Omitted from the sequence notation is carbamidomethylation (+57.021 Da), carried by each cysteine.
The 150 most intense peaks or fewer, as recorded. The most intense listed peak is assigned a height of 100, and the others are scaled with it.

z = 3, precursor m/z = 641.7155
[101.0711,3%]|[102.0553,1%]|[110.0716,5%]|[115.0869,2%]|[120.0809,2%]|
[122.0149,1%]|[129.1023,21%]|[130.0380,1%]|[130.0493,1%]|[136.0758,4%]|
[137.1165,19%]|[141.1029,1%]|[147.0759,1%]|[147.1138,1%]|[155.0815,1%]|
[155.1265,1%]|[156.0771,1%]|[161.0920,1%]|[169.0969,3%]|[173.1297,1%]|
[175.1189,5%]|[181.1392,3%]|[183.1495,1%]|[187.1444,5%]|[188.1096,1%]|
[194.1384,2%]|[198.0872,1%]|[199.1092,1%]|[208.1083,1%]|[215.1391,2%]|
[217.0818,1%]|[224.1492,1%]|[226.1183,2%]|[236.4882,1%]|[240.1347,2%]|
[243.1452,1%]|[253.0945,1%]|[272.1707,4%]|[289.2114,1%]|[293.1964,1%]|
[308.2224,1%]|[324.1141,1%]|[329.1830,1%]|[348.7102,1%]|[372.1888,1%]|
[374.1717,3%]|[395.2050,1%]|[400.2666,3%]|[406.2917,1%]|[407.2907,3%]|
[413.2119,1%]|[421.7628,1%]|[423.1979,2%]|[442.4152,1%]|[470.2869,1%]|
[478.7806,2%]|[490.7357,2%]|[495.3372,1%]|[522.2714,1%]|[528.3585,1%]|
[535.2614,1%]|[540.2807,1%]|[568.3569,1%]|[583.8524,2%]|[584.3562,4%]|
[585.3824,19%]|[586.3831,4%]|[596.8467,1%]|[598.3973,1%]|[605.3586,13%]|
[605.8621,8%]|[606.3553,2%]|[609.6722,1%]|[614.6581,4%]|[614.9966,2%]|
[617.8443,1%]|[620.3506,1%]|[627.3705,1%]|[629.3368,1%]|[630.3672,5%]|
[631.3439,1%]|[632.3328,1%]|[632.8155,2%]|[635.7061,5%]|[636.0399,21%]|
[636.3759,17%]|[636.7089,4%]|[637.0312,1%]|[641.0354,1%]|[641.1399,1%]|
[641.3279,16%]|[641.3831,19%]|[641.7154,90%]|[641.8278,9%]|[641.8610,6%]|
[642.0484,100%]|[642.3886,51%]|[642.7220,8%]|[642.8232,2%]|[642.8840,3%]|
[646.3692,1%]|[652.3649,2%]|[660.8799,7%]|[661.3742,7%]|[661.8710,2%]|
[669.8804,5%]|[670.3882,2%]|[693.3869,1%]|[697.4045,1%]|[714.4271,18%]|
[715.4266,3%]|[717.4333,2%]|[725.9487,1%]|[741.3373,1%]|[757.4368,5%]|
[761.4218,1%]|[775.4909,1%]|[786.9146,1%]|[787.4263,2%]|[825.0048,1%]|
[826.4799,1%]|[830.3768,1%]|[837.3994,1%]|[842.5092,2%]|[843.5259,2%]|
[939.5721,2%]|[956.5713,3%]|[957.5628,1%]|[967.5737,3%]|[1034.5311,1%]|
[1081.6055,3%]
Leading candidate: [Gln->pyro-Glu]-QYVVRKPLNKEGKKPR (prob. 99%)
Theoretical neutral mass: 1922.1214 Da
Error: +1.7 ppm
Explained intensity: 67%
Bonds covered: 13 of 15
Protein match: Small ribosomal subunit protein eS6 (RPS6, P62753)
Residues: 155-170
Species: Homo sapiens
Residues the ladder does not order: Q1-Y2, P7-L8
Explained peaks: 175.1189 -> y1, 272.1707 -> y2, 400.2666 -> y3, 528.3585 -> y4, 585.3824 -> y5, 293.1964 -> y5++, 714.4271 -> y6, 842.5092 -> y7, 421.7628 -> y7++, 956.5713 -> y8, 478.7806 -> y8++, 583.8524 -> y10++, 725.9487 -> y12++, 775.4909 -> y13++, 825.0048 -> y14++, 374.1717 -> b3, 629.3368 -> b5, 757.4368 -> b6, 967.5737 -> b8, 1081.6055 -> b9, 605.3586 -> b10++, 669.8804 -> b11++, 826.4799 -> b14++, 568.3569 -> y5-NH3, 697.4045 -> y6-NH3, 348.7102 -> y6-H2O++, 717.4333 -> y12-NH3++, 596.8467 -> b10-NH3++, 660.8799 -> b11-H2O++, 939.5721 -> a8, 635.7061 -> prec-H2O+++, 636.0399 -> prec-NH3+++, 641.7154 -> prec+++, 243.1452 -> int NK, 372.1888 -> int NKE, 495.3372 -> int RKPL, 101.0711 -> imm Q, 102.0553 -> imm E, 136.0758 -> imm Y, 586.3831 -> y5 isotope, 605.8621 -> b10++ isotope, 636.3759 -> prec-NH3+++ isotope, 636.7089 -> prec-NH3+++ 2nd isotope, 642.0484 -> prec+++ isotope, 642.3886 -> prec+++ 2nd isotope, 642.7220 -> prec+++ 3rd isotope, 670.3882 -> b11++ isotope, 715.4266 -> y6 isotope

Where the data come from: Organism(s): Homo sapiens. Experimental condition: material: cell lysate; method: SILAC, Q Exactive; silac pair: MCF-10A vs MCF-7. Proteolysis: trypsin. Peptides were fragmented with HCD.